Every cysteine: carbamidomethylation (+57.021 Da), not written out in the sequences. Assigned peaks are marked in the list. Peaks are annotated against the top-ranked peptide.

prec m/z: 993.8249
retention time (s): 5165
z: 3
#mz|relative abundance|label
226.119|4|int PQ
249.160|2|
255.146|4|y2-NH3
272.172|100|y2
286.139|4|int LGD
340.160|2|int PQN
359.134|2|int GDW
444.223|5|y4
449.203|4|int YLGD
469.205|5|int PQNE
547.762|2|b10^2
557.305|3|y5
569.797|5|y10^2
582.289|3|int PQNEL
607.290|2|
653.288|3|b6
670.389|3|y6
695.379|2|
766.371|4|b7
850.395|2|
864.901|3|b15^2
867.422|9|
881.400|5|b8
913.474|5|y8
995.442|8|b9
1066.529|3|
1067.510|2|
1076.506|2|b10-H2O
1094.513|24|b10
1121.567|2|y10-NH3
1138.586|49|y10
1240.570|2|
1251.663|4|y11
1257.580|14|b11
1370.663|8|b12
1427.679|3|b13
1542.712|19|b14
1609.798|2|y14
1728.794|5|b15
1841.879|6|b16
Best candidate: DTLADHLDNVYLGDWLPQNELLGDPR
Match confidence: 0.99
Runners-up: n/a
Elemental formula: C132H199N35O44 | Monoisotopic mass: 2978.4410 Da | Precursor mass error: +4.0 ppm | Intensity explained: 93% | Bond coverage: 16 of 25 | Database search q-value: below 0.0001 | Stretches of unproven order: D1-H6, P17-Q18, N19-E20, G23-D24, P25-R26

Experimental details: The sample was digested using trypsin. The data were collected using HCD fragmentation.